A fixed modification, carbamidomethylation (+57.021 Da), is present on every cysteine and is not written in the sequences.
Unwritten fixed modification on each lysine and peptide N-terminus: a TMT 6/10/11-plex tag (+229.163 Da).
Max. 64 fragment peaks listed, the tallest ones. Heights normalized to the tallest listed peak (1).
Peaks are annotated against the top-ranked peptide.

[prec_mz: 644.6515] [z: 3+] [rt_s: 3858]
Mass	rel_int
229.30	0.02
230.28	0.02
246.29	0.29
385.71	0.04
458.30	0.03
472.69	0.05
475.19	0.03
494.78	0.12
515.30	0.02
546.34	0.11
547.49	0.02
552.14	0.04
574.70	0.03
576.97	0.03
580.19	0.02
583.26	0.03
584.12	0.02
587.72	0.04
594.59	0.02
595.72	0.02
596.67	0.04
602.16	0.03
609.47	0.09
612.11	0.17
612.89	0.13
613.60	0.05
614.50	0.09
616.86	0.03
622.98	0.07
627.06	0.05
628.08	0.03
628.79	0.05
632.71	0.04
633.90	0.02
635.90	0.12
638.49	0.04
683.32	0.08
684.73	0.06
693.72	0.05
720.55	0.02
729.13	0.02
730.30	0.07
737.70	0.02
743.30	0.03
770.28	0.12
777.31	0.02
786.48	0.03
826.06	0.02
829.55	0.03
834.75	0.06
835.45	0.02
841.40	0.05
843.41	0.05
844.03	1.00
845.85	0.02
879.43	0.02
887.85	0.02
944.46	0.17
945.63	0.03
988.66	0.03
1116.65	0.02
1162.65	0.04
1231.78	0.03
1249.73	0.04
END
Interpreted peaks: 246.29 (y2), 475.19 (y4), 683.32 (y6), 770.28 (y7), 841.40 (y8), 494.78 (y9++), 458.30 (b2), 515.30 (b3), 730.30 (b5), 829.55 (b6), 944.46 (b7), 1162.65 (b9), 1249.73 (b10), 786.48 (b13++), 844.03 (b14++), 879.43 (b15++), 546.34 (y5 or b8++), 945.63 (b7 isotope)
Candidates, best first:
  VEGSQVDFASHANDAR, 0.99
Chemical formula: C78[13C]4H127N24[15N]O29; Precursor mass error: -0.5 ppm; Explained intensity: 54%; Taxon: Paratrimastix pyriformis; Peptide ends: one end was not made by the enzyme; Residues whose order the peaks leave open: V1-E2, S4-Q5, H11-A12

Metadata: The sample is from Paratrimastix pyriformis. Experimental condition: material: cells; tmt channels: differential centrifugation subcellular fractions (LOPIT). The peptides result from digestion with trypsin. Acquisition: CID on Orbitrap Fusion. Expect fragment mass errors of up to 0.5 m/z.